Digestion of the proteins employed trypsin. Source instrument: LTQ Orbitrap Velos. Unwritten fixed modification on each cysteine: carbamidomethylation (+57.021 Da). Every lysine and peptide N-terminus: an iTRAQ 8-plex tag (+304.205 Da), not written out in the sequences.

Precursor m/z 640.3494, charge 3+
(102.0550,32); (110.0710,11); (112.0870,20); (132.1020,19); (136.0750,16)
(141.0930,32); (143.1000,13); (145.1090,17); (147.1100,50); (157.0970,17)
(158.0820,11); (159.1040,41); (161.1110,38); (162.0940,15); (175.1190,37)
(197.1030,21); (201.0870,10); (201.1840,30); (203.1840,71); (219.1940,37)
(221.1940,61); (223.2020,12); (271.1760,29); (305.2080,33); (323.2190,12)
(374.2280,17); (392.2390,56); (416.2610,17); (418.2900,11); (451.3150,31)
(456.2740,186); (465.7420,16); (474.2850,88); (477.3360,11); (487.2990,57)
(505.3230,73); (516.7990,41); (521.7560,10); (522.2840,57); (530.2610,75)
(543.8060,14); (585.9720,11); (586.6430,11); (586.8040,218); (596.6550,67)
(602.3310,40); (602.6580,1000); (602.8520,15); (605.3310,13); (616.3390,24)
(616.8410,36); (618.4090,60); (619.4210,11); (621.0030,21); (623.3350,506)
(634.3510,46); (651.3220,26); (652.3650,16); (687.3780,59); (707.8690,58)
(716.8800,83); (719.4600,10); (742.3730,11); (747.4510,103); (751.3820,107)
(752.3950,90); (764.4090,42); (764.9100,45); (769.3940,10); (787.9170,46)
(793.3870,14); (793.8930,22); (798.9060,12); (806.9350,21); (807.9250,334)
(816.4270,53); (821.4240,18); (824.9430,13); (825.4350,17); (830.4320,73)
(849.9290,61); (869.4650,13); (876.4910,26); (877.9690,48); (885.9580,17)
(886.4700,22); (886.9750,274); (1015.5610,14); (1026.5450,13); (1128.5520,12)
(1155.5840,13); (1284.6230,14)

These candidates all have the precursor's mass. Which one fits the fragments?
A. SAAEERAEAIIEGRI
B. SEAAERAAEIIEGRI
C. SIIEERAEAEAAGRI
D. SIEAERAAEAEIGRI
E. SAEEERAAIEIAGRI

Answer: C

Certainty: 99%
Annotation:
102.0550  imm(E)
112.0870  imm(R-NH3)
132.1020  y1
271.1760  y2-NH3
392.2390  b1
416.2610  y4
477.3360  a2
487.2990  y5
505.3230  b2
516.7990  b6 2+
522.2840  y10 2+
543.8060  b7-NH3 2+
586.8040  y11 2+
616.3390  y6
616.8410  b8 2+
618.4090  b3
634.3510  precursor-H2O 3+
651.3220  y12 2+
652.3650  b9 2+
687.3780  y7
707.8690  y13 2+
716.8800  b10 2+
719.4600  a4
747.4510  b4
752.3950  b11 2+
764.4090  y14 2+
764.9100  y14 2+ M+1
787.9170  b12 2+
807.9250  b13-NH3 2+
816.4270  y8
876.4910  b5
885.9580  b14-NH3 2+
1015.5610  b6-NH3
1026.5450  y10-NH3
1155.5840  y11-NH3
1284.6230  y12-NH3